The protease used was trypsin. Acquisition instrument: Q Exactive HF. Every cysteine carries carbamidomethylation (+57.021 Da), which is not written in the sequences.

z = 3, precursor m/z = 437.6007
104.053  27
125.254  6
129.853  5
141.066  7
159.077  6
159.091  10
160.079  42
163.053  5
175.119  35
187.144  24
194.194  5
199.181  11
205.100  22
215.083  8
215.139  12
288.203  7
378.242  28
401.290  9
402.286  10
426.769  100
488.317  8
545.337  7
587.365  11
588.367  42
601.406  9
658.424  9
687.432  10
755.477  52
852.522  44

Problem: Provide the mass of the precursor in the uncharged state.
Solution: First m/z − 1.00728, then × 3: 1309.780 Da.

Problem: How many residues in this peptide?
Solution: Peptide length = 11 residues.

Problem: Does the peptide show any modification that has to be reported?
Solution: No, none.

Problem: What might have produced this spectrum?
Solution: {"MTILPPLEKLR": "99%"}

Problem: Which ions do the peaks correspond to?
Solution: y7++ (426.77), y6 (755.48), y7 (852.52), y1 (175.12), y6++ (378.24), Imm-M (104.05), int(TI-CO) (187.14), a2 (205.10), int(TI) (215.14), y5 (658.42), b2-H2O (215.08), y4 (545.34), y2 (288.20)